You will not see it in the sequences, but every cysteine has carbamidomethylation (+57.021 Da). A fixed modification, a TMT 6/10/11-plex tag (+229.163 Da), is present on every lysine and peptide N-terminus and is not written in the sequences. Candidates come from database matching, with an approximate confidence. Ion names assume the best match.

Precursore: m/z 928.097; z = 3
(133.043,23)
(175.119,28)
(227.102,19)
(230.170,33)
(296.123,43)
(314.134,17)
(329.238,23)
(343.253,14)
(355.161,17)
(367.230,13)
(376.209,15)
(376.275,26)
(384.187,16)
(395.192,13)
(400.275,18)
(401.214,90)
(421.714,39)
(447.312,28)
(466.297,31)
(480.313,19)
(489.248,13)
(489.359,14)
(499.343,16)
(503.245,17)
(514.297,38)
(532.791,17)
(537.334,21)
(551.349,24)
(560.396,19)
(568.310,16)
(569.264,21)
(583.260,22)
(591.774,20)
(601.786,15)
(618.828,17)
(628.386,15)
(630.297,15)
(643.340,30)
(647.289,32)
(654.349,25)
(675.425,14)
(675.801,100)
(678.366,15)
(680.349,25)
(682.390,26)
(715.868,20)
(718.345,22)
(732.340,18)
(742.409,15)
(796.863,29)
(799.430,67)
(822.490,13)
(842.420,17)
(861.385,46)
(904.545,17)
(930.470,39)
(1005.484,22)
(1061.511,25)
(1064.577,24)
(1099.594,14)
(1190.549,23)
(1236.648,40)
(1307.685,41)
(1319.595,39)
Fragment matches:
| m/z | ion |
|---|---|
| 175.119 | y1+ +R |
| 401.214 | y3+ +PE |
| 514.297 | y4+ +I |
| 643.340 | y5+ +E |
| 742.409 | y6+ +V |
| 799.430 | y7+ +G |
| 930.470 | y8+ +M |
| 1061.511 | y9+ +M |
| 1190.549 | y10+ +E |
| 1319.595 | y11+ +E |
| 343.253 | b1+ +I |
| 480.313 | b2+ +H |
| 551.349 | b3+ +A |
| 682.390 | b4+ +M |
| 842.420 | b5+ +C |
| 421.714 | b5++ |
| 1005.484 | b6+ +Y |
| 503.245 | b6++ |
| 583.260 | b7++ +C |
| 647.289 | b8++ +Q |
| 675.801 | b9++ +G |
| 732.340 | b10++ +I |
| 796.863 | b11++ +E |
| 861.385 | b12++ +E |
| 384.187 | y3-NH3+ |
| 227.102 | int PE |
| 133.043 | Imm-C(cam) |
| 230.170 | intact tag |
Proposed sequence: IHAMCYCQGIEEMMGVEIPER
Confidence: 99%
Molecular formula: C114[13C]4H189N30[15N]O36S5
Calculated mass: 2781.2620 Da
Share of listed intensity explained: 55%
From protein: NADH-quinone oxidoreductase subunit D (DQK91_08940, A0A6P1ZI24)
Position in protein: 70-90
Protein's organism: Oceanidesulfovibrio marinus
Neutral mass: 2781.269 Da

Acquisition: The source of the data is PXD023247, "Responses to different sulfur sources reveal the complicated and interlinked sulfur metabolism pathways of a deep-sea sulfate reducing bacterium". The specimen is from Oceanidesulfovibrio marinus. Sample conditions: run type: fraction series; strain: CS1; material: cells. The proteins underwent trypsin digestion. Recorded with HCD fragmentation (instrument: Q Exactive Plus).